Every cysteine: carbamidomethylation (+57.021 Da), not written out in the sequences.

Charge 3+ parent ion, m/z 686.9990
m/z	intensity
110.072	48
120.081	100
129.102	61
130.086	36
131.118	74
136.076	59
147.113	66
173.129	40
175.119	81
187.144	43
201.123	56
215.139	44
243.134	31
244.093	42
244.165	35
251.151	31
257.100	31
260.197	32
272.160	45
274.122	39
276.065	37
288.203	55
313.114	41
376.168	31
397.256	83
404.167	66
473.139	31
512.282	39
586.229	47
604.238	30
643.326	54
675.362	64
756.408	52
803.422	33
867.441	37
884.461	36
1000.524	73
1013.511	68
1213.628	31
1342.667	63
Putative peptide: ICDQSIESLEQLMDHLK - very strong, 99%
Error: -0.5 ppm | Share of listed intensity explained: 42% | Cleavages seen: 12 of 16 | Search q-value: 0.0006
Peak annotations:
* 147.113 = y1
* 260.197 = y2
* 397.256 = y3
* 512.282 = y4
* 643.326 = y5
* 756.408 = y6
* 884.461 = y7
* 1013.511 = y8
* 1213.628 = y10
* 1342.667 = y11
* 274.122 = b2
* 604.238 = b5
* 129.102 = y1-H2O
* 130.086 = y1-NH3
* 867.441 = y7-NH3
* 586.229 = b5-H2O
* 110.072 = imm. H

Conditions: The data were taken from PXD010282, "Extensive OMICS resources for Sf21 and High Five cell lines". The study covers Spodoptera frugiperda and Trichoplusia ni. Recorded for this sample: strain: Sf21; material: cells; extract: tryptic peptides, high pH reversed-phase prefractionated; method: MaxQuant Andromeda peak list, HCD FTMS. The proteins underwent trypsin digestion. Fragment peaks have been charge-reduced to 1+ wherever their charge could be determined.